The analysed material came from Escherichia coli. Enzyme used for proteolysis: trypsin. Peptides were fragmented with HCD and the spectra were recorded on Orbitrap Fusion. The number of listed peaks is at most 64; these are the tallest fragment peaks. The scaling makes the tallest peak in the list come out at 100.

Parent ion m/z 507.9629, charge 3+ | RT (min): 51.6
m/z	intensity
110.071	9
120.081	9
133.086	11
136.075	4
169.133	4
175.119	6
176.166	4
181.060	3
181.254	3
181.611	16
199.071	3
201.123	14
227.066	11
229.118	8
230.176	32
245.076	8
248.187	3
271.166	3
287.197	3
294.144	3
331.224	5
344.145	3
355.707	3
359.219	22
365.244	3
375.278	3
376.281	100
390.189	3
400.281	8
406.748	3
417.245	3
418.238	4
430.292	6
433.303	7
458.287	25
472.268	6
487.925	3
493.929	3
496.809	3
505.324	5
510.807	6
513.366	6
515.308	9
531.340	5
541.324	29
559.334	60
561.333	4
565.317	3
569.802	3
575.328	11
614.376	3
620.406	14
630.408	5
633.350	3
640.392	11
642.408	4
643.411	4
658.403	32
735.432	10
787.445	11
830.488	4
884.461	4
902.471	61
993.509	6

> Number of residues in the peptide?
The peptide has 9 residues.

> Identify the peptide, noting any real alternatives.
[TMT6plex]-EVTVEDLMK[TMT6plex], 0.99

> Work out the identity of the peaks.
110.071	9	?
120.081	9	?
133.086	11	?
136.075	4	?
169.133	4	?
175.119	6	?
176.166	4	?
181.060	3	?
181.254	3	?
181.611	16	?
199.071	3	?
201.123	14	internal-VT
227.066	11	?
229.118	8	?
230.176	32	?
245.076	8	?
248.187	3	?
271.166	3	?
287.197	3	?
294.144	3	?
331.224	5	a1
344.145	3	?
355.707	3	?
359.219	22	b1
365.244	3	?
375.278	3	?
376.281	100	y1
390.189	3	?
400.281	8	?
406.748	3	?
417.245	3	?
418.238	4	?
430.292	6	a2
433.303	7	?
458.287	25	b2
472.268	6	?
487.925	3	?
493.929	3	?
496.809	3	?
505.324	5	?
510.807	6	?
513.366	6	?
515.308	9	?
531.340	5	a3
541.324	29	b3-H2O
559.334	60	b3
561.333	4	?
565.317	3	?
569.802	3	?
575.328	11	?
614.376	3	?
620.406	14	y3
630.408	5	a4
633.350	3	?
640.392	11	b4-H2O
642.408	4	?
643.411	4	?
658.403	32	b4
735.432	10	y4
787.445	11	b5
830.488	4	?
884.461	4	b6-H2O
902.471	61	b6
993.509	6	?

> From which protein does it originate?
Pyruvate formate-lyase 1-activating enzyme (pflA, P0A9N6), residues 50 to 58.

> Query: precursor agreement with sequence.
A theoretical m/z of 507.9581 puts the error at +9.4 ppm.

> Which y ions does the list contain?
y1, y3 and y4.

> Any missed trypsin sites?
Missed cleavages: none.